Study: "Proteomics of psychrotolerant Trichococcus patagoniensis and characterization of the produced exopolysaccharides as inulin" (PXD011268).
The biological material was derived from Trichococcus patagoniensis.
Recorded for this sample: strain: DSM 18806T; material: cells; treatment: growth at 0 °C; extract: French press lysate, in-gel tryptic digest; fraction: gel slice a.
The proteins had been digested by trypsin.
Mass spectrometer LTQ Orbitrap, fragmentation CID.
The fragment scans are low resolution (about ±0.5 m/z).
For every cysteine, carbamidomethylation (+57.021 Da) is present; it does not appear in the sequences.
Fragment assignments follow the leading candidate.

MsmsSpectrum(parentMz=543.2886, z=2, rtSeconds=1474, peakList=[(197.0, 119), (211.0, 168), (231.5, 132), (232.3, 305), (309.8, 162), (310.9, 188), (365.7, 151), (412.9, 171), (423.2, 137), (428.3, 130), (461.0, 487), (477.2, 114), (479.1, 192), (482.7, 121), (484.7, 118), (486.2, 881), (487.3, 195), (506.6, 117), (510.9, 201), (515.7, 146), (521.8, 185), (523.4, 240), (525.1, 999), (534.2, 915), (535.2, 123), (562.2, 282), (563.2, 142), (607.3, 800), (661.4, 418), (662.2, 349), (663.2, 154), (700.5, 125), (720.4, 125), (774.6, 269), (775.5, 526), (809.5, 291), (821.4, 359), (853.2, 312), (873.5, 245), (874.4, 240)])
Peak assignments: [(607.3, "y5"), (720.4, "y6 +I"), (821.4, "y7 +T"), (479.1, "b4"), (534.2, "p-H2O(2+)")]
Call: TYTIPYTAR
How sure: 0.90
Formula: C50H76N12O15 | Monoisotopic mass: 1084.5553 Da | Mass error: +6.8 ppm | Matched intensity: 21% | Bonds covered: 3 of 8 | Source protein: DNA-directed RNA polymerase subunit beta' (rpoC, A0A2T5IJC0) | Organism: Trichococcus patagoniensis | Order taken from the database: T1-Y2, P5-R9